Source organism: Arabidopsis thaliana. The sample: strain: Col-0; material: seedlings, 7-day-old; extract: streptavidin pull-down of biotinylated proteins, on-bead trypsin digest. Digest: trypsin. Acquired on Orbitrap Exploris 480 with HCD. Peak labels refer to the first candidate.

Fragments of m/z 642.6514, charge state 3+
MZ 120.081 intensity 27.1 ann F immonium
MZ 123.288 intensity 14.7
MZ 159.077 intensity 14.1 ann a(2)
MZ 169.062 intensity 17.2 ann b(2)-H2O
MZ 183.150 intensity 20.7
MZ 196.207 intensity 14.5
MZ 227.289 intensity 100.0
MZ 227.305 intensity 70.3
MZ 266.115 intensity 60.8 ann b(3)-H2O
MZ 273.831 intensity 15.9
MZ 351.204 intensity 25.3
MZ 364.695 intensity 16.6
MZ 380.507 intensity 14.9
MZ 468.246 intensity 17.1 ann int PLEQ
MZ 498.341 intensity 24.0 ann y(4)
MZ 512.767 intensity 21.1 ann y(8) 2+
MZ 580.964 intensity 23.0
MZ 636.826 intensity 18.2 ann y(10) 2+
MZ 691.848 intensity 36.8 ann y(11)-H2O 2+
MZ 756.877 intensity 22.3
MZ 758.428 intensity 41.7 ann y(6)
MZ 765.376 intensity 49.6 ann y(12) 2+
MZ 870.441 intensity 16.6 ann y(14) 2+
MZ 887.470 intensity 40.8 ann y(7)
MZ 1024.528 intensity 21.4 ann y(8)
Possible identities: {"EGPLEQFTHEMEPLLR": "fairly high"}
Modified residues: none
Precursor error: -1.5 ppm
Intensity explained: 55%
Cleavages seen: 7 of 15
Measured neutral mass: 1924.932 Da